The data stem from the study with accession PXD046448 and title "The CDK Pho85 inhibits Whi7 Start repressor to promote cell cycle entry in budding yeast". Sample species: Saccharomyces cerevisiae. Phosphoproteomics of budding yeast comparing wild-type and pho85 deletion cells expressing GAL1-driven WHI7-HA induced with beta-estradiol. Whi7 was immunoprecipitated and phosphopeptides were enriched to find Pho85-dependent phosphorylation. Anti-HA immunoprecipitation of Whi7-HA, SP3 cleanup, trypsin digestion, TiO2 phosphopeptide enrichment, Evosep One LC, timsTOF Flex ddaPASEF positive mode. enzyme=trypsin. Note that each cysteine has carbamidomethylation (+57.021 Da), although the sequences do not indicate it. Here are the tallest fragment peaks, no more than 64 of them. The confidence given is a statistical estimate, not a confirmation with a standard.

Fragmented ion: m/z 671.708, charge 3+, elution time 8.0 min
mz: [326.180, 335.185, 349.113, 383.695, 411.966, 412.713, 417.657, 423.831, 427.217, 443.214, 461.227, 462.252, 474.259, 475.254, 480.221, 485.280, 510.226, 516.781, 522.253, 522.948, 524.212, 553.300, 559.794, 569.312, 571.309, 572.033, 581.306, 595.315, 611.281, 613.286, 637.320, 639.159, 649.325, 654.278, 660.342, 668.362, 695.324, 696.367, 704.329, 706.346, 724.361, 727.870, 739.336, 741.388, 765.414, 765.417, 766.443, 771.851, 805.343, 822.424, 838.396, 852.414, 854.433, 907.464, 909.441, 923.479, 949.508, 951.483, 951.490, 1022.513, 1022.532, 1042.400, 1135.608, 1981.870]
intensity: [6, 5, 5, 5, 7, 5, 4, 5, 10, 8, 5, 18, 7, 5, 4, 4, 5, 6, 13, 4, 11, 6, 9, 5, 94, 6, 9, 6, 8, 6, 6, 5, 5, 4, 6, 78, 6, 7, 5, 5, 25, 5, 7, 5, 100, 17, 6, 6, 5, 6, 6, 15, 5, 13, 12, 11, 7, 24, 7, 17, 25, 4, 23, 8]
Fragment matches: 474.259 y4, 571.309 y5, 668.362 y6, 765.414 y7, 595.315 b5, 724.361 b6, 852.414 b7, 951.490 b8, 1022.532 b9, 1135.608 b10, 553.300 y5-H2O, 706.346 b6-H2O, 559.794 b10-NH3++, 696.367 a6, 522.253 int(PPPTE), 524.212 int(EHEQ)
Candidate sequences:
* LSKEHEQVALIPPPPTEK, 99%
Modifications: none | Theoretical neutral mass: 2012.0942 Da | Share of listed intensity explained: 56% | Backbone bonds with an ion: 10 of 17 | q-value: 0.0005 | Precursor neutral mass: 2012.102 Da | Residues whose order the peaks leave open: L1-H5, P15-K18